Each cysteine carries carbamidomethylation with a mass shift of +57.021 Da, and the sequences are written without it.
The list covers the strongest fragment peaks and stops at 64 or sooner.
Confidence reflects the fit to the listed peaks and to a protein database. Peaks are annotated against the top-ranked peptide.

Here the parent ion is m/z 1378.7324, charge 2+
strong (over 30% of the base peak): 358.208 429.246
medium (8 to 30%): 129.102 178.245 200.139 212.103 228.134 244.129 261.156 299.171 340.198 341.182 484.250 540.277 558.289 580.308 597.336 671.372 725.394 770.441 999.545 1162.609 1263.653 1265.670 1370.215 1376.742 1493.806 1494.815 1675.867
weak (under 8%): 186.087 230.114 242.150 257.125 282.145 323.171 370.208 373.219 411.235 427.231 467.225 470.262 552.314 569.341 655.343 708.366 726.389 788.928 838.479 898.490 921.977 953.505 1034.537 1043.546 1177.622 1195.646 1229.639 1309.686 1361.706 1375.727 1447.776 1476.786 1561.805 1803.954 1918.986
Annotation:
129.102: y1-H2O
186.087: int(GQ)
200.139: a2
212.103: int(PN)
228.134: b2
230.114: int(TQ)
242.150: int(QL)
244.129: y2-NH3
257.125: int(AGQ)
261.156: y2
282.145: b3-NH3
299.171: b3
340.198: y3-H2O
341.182: y3-NH3
358.208: y3
370.208: int(QLQ)
411.235: y4-H2O
427.231: int(GQLQ)
429.246: y4
467.225: b5-NH3
470.262: int(LQLD)
484.250: b5
540.277: y5-H2O
558.289: y5
569.341: a6
580.308: b6-NH3
597.336: b6
655.343: b12++
671.372: y6
708.366: b7-NH3
725.394: b7
770.441: y7
788.928: b15-H2O++
838.479: b8
898.490: y8
953.505: b9
999.545: y9
1034.537: b19-H2O++
1043.546: b19++
1162.609: y10
1177.622: b11-H2O
1195.646: b11
1229.639: y22++
1263.653: y11
1309.686: b12
1370.215: precursor-NH3++
1376.742: y12
1447.776: y13
1476.786: b14-NH3
1493.806: b14
1494.815: b14 iso1
1675.867: y15
1803.954: y16
1918.986: y17
Top hit: NLAGQLQLDKNNALTYTQVIEAPNK
Estimated confidence: 99%
Mods: none
Molecular formula: C120H198N34O40
Precursor error: -0.1 ppm
Explained intensity: 91%
Bonds covered: 21 of 24
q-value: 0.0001

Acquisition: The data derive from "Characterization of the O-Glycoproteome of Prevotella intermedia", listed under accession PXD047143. Species of origin: Prevotella intermedia ATCC 25611 = DSM 20706. Conditions of this sample: strain: ATCC 25611. Enzyme: trypsin. Mass spectrometer: Orbitrap Fusion Lumos.